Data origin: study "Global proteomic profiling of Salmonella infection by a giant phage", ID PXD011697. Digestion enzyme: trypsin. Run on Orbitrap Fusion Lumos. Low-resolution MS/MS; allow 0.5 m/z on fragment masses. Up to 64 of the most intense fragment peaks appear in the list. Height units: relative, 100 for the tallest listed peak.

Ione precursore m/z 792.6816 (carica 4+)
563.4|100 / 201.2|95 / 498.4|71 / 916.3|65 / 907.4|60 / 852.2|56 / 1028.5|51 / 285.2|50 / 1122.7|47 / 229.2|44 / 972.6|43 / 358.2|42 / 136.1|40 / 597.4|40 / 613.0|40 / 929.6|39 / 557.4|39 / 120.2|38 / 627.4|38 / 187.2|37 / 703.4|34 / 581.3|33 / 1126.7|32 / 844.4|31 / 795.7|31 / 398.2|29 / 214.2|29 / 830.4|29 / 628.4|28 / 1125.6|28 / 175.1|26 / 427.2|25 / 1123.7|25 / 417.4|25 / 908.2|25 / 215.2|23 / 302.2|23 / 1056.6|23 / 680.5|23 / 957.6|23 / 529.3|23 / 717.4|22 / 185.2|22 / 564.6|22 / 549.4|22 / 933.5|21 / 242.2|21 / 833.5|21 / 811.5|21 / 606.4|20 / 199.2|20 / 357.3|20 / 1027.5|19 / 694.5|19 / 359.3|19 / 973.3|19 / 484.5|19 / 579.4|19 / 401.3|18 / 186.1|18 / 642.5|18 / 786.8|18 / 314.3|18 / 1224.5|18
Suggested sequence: no reliable match
Precursor neutral mass: 3166.697 Da